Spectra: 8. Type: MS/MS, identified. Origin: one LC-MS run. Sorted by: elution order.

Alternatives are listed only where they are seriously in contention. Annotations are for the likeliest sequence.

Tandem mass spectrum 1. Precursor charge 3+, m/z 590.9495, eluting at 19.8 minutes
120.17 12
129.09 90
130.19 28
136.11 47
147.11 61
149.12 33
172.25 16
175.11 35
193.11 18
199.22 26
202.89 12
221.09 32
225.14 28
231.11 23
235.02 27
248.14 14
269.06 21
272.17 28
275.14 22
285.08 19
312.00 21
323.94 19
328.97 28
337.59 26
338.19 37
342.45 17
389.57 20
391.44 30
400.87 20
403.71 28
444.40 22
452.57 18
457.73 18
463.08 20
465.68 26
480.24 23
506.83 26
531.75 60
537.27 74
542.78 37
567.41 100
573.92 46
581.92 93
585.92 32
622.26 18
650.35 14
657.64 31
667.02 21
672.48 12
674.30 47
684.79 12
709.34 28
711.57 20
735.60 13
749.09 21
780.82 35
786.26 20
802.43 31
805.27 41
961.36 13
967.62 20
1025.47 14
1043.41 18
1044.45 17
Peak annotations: y1 (147.11) | y2 (275.14) | y6 (709.34) | b4 (537.27) | b4(2+) (269.06) | b5 (674.30) | b5(2+) (337.59) | b6 (805.27) | b8(2+) (531.75) | b9(2+) (567.41) | b11(2+) (684.79) | b12(2+) (749.09) | y1-H2O (129.09) | immonium Y (136.11)
ID: HRQDHMQEAYAEKK
Certainty: almost certain
Precursor error: -0.0 ppm
Order taken from the database: H1-D4, Q7-E8, Y10-A11

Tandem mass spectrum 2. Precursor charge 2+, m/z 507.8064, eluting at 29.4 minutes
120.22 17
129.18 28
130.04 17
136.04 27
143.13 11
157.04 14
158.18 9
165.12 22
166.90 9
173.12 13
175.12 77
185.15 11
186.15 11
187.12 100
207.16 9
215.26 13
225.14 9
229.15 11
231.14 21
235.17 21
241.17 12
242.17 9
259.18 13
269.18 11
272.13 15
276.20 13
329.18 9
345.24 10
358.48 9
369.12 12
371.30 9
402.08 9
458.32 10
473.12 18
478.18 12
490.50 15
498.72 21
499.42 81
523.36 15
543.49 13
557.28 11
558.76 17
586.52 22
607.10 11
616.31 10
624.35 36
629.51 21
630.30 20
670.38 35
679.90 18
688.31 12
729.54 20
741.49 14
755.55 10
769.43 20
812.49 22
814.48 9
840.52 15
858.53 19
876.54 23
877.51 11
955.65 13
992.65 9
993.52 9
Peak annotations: y1 (175.12) | y3 (345.24) | y4 (458.32) | y6 (616.31) | y7 (729.54) | y8 (858.53) | b5 (557.28) | b6 (670.38) | b7 (769.43) | b8 (840.52) | y2-NH3 (229.15) | b2-NH3 (269.18) | a1 (129.18) | a3 (371.30) | precursor-H2O(2+) (498.72)
ID: RELSALVAR
Certainty: almost certain
Precursor error: +0.1 ppm
Order taken from the database: S4-A5

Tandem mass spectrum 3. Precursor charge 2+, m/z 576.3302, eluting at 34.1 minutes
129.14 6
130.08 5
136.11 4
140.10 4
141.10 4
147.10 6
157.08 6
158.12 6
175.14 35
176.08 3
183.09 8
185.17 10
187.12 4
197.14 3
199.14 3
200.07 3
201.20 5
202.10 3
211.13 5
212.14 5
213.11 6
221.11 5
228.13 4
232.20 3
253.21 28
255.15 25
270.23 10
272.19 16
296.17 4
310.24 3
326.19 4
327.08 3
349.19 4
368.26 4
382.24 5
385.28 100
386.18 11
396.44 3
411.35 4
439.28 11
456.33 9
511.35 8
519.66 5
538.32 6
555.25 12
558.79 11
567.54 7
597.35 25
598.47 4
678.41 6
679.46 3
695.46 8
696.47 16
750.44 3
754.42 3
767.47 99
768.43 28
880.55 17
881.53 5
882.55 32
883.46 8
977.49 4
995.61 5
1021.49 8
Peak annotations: y1 (175.14) | y2 (272.19) | y3 (385.28) | y5 (597.35) | y6 (696.47) | y8 (882.55) | b2 (270.23) | b4 (456.33) | b5 (555.25) | b7 (767.47) | b8 (880.55) | b9 (977.49) | y1-H2O (157.08) | y1-NH3 (158.12) | y2-NH3 (255.15) | y3-NH3 (368.26) | y6-H2O (678.41) | y9-NH3 (1021.49) | b2-NH3 (253.21) | b3-NH3 (310.24) | b4-NH3 (439.28) | b5-NH3 (538.32) | b7-NH3 (750.44) | y3+i (386.18) | y5+i (598.47) | b7+i (768.43) | b8+i (881.53) | y8+i (883.46)
ID: LRGEVPDLPR
Certainty: almost certain
Precursor error: -0.0 ppm
Order taken from the database: L1-R2, G3-E4, P6-D7

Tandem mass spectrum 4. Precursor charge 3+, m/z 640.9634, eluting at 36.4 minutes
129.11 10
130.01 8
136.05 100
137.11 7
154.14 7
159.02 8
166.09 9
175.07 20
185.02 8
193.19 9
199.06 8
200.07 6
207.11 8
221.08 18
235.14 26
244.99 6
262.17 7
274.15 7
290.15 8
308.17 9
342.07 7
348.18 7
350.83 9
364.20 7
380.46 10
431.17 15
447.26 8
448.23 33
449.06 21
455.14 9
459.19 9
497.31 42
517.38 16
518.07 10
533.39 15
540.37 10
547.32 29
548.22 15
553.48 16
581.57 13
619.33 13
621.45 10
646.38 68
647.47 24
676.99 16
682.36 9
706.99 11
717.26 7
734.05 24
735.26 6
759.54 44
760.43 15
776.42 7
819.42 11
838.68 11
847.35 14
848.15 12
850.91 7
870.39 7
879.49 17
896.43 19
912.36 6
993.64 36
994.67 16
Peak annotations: y1 (175.07) | y4 (448.23) | y5 (547.32) | y5(2+) (274.15) | y6 (646.38) | y7 (759.54) | y7(2+) (380.46) | y8 (896.43) | y9 (993.64) | y9(2+) (497.31) | y11(2+) (619.33) | y12(2+) (676.99) | y13(2+) (734.05) | y15(2+) (850.91) | b2 (221.08) | b3 (308.17) | b4 (455.14) | y4-NH3 (431.17) | y16-H2O(2+) (870.39) | b3-H2O (290.15) | y16(2+) or y8-NH3 (879.49) | immonium Y (136.05) | y6+i (647.47) | y7+i (760.43) | y9+i (994.67)
ID: YGSM(+15.99)NDDEPHIVVATTR
Certainty: almost certain
Precursor error: +0.0 ppm
Order taken from the database: Y1-G2, D7-E8, A14-T16

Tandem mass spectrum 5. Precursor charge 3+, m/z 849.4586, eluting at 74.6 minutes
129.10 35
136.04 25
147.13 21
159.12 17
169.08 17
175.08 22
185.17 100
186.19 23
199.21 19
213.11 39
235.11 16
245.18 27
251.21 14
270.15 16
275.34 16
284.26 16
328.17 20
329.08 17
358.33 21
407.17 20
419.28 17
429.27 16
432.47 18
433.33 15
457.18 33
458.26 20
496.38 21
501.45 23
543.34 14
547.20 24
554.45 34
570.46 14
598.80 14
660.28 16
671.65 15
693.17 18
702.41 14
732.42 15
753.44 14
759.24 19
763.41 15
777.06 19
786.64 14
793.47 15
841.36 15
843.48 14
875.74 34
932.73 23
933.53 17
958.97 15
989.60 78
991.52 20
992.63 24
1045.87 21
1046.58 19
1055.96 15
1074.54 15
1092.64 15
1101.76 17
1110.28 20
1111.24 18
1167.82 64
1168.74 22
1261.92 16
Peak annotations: y1 (147.13) | y2 (275.34) | y4 (419.28) | y7 (793.47) | y9 (991.52) | y9(2+) (496.38) | y10 (1092.64) | y17(2+) (932.73) | y19(2+) (1045.87) | y20(2+) (1110.28) | y21(2+) (1167.82) | b2 (213.11) | b3 (328.17) | b4 (457.18) | b5 (570.46) | y1-H2O (129.10) | y10-H2O (1074.54) | a2 (185.17) | precursor-H2O(3+) (843.48)
ID: LVDEIIDGRFQPATPTFLNSGKK
Certainty: almost certain
Precursor error: -0.0 ppm
Order taken from the database: L1-V2, D7-A13, P15-T16, F17-N19, S20-G21

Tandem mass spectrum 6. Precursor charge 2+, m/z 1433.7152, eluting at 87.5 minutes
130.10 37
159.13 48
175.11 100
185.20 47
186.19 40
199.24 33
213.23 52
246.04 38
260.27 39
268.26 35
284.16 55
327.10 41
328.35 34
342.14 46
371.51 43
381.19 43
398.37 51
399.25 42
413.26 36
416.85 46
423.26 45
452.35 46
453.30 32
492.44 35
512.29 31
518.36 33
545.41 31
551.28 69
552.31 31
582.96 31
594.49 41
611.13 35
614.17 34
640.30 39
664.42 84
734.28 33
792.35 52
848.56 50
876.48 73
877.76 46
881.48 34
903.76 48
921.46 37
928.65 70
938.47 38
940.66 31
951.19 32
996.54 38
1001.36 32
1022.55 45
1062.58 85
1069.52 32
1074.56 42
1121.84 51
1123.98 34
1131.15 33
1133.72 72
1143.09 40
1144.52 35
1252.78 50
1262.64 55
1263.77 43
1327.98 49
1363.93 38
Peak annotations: y1 (175.11) | y4 (551.28) | y6 (792.35) | y7 (921.46) | y8 (1022.55) | b2 (213.23) | b3 (284.16) | b10 (876.48) | b11 (1062.58) | b12 (1133.72) | b13 (1262.64) | a2 (185.20) | y5 or b8-H2O (664.42) | immonium W (159.13) | y4+i (552.31) | b13+i (1263.77)
ID: IVAAAANAGHWAELAGGGQVTEQIFNDR
Certainty: almost certain
Precursor error: +0.0 ppm
Order taken from the database: I1-V2, A4-H10, L14-V20, Q23-I24, F25-D27

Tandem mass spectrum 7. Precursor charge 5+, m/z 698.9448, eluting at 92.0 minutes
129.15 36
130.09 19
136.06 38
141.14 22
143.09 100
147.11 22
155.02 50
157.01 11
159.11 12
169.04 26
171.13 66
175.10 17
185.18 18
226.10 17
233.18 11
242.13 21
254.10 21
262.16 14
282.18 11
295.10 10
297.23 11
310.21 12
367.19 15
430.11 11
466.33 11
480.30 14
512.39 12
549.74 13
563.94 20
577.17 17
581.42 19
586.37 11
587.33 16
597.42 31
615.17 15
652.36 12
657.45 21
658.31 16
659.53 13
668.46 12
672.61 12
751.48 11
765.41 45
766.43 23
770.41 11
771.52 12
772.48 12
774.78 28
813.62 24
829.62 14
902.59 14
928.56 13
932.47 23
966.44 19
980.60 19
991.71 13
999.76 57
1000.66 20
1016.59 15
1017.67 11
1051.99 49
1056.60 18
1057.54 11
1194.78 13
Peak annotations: y1 (147.11) | y2 (310.21) | y3 (367.19) | y4 (480.30) | y5 (581.42) | y6 (668.46) | y7 (765.41) | y8 (928.56) | y10 (1056.60) | y11(2+) (597.42) | y17(2+) (991.71) | y24(3+) (932.47) | y26(3+) (999.76) | y28(3+) (1051.99) | b2 (171.13) | b3 (242.13) | y1-H2O (129.15) | a2 (143.09) | immonium Y (136.06) | y7+i (766.43) | y10+i (1057.54)
ID: AVAPGVTTDELDRIAHEYMIDHGAYPSTLGYK
Certainty: almost certain
Precursor error: +0.0 ppm
Order taken from the database: A1-V2, G5-V6, D9-A15, H16-D21, G23-A24

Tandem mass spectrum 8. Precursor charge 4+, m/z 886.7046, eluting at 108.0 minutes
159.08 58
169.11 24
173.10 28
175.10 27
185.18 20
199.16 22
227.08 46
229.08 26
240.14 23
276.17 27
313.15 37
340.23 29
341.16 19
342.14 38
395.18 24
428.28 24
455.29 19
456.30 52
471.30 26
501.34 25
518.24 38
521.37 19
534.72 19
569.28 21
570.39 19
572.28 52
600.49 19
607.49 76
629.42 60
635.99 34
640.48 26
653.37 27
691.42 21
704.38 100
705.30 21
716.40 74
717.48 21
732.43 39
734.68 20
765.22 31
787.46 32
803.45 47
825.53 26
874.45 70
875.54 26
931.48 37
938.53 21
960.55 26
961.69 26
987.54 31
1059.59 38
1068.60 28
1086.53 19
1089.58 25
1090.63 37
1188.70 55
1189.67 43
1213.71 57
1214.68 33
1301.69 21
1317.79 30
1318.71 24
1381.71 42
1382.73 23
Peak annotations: y1 (175.10) | y6 (572.28) | y7 (629.42) | y8 (716.40) | y9 (787.46) | y10 (874.45) | y11 (987.54) | y13 (1213.71) | y13(2+) (607.49) | y15 (1381.71) | y15(2+) (691.42) | b2 (173.10) | b6 (501.34) | b4-H2O (313.15) | b8-H2O (653.37) | b10-H2O (825.53) | b11-H2O (938.53) | immonium W (159.08) | y8+i (717.48) | y10+i (875.54) | y15+i (1382.73)
ID: TAASGIGLATITADGTVLDTWFPAPELSASGPAGTAR
Certainty: highly likely
Precursor error: +0.0 ppm
Order taken from the database: T1-A2, A3-I6, G7-F22, P23-A24, P25-E26, P32-A36

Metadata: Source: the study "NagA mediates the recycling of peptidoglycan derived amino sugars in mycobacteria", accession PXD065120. organism=Mycolicibacterium smegmatis. The sample: material: whole cells; medium: Middlebrook 7H9; time: mid-exponential phase (OD600 0.8); genotype: wild type. The protein sample was treated with trypsin for digestion. Recorded on Orbitrap Fusion. The fragment scans are low resolution (about ±0.5 m/z).